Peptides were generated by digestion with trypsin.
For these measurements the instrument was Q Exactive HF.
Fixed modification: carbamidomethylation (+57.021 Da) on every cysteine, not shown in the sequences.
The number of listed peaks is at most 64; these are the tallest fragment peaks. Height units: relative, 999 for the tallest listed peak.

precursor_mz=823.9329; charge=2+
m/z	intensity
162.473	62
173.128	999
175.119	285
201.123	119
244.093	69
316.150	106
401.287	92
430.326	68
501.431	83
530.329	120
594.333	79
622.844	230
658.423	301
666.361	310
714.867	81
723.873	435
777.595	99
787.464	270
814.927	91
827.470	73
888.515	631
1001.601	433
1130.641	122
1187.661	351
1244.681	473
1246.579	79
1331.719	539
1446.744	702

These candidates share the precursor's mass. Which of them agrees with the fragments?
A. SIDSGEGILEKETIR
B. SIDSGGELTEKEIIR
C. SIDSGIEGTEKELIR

B fits best. Count of matched b and y ions: 13 for A, 19 for B and 17 for C.

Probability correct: 0.99
Fragment assignments:
175.119,y1
401.287,y3
530.329,y4
658.423,y5
787.464,y6
888.515,y7
1001.601,y8
1130.641,y9
1187.661,y10
594.333,y10++
1244.681,y11
622.844,y11++
1331.719,y12
666.361,y12++
1446.744,y13
723.873,y13++
201.123,b2
316.150,b3
1246.579,b12
714.867,y13-H2O++
173.128,a2
814.927,p-H2O++
244.093,int GGE